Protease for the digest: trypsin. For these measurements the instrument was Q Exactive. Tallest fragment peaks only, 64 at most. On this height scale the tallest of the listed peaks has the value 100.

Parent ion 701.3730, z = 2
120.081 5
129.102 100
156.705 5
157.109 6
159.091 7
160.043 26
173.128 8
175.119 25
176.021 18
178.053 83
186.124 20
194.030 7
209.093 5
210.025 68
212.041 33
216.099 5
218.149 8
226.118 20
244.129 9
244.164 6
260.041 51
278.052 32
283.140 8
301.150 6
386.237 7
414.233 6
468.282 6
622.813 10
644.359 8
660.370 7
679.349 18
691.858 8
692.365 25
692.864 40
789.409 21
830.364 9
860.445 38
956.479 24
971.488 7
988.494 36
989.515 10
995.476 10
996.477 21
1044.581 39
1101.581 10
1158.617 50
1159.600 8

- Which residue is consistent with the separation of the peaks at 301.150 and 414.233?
  Gap: 113.083 | Match: leucine or isoleucine (L/I) | Residue mass: 113.084

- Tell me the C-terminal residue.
  It is arginine (R).

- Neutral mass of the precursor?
  Multiplying (m/z − 1.00728) by 2 gives a neutral mass of 1400.731 Da.

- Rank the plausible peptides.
  DKGLQAEDVIASR
Confidence: 0.99
Other contenders: -

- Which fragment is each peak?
  y1	175.119
y6	660.370
y7	789.409
y8	860.445
y9	988.494
y10	1101.581
y11	1158.617
b2	244.129
b3	301.150
b4	414.233
b9	956.479
y1-H2O	157.109
y9-NH3	971.488
b2-H2O	226.118
b3-H2O	283.140
a4	386.237
precursor-H2O^2+	692.365
precursor-NH3^2+	692.864

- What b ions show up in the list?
  b2, b3, b4 and b9.